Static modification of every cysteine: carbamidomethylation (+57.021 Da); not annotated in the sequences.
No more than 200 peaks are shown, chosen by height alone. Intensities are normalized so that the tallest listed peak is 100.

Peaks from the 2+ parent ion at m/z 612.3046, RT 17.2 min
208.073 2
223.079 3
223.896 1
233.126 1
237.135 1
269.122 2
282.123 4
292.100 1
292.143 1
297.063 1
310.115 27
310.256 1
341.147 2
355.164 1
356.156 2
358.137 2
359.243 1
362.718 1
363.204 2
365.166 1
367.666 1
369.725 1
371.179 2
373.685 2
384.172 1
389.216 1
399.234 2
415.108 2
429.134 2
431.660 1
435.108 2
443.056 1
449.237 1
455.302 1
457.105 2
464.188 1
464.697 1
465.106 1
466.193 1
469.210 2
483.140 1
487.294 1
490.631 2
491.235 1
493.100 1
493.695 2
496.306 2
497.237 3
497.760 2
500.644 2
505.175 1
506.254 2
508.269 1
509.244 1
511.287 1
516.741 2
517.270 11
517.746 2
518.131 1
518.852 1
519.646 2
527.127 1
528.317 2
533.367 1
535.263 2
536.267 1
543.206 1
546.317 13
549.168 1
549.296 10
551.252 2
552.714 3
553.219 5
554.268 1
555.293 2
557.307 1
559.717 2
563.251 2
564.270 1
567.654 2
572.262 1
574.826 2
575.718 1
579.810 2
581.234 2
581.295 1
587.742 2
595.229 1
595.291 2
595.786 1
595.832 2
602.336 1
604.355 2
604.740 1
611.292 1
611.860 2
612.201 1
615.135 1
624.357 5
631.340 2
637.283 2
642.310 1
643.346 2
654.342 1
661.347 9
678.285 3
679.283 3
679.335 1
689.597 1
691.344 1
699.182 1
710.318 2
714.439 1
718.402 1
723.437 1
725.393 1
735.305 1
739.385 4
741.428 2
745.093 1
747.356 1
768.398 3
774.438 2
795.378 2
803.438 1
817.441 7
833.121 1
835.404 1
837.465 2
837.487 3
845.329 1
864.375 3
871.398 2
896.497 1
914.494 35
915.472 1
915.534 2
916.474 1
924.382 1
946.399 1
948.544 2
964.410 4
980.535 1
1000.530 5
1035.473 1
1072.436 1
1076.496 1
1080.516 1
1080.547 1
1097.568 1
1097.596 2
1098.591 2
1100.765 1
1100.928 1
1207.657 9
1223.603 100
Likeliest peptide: DGHPGVN[Deamidated]GQTLK
Assignment confidence: 0.99
Monoisotopic mass: 1222.5942 Da
Mass error: +0.4 ppm
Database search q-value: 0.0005
Protein match: Phosphoenolpyruvate carboxylase (ppc, Q9A871)
Residues: 261-272
Organism: Caulobacter vibrioides
Order not shown by the fragments: D1-H3, Q9-T10, L11-K12
Ions assigned: 661.347 is y6 | 817.441 is y8 | 914.494 is y9 | 310.115 is b3 | 464.188 is b5 | 563.251 is b6 | 678.285 is b7 | 735.305 is b8 | 964.410 is b10 | 528.317 is y5-H2O | 643.346 is y6-H2O | 449.237 is y9-NH3 2+ | 517.270 is y10-H2O 2+ | 292.100 is b3-H2O | 946.399 is b10-H2O | 282.123 is a3 | 535.263 is a6 | 1223.603 is p | 536.267 is a6 isotope | 679.283 is b7 isotope

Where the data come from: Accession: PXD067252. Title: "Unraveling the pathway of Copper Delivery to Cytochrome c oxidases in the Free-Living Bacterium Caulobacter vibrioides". Species of origin: Caulobacter vibrioides NA1000. Washed cell pellets lysed by pressure disruption with 0.01% SDS; FASP with DTT/iodoacetamide and overnight trypsin digestion; nanoElute C18 25 cm nano-LC coupled to timsTOF Pro, DDA-PASEF, Mascot search. Digest: trypsin. Spectrometer: timsTOF Pro.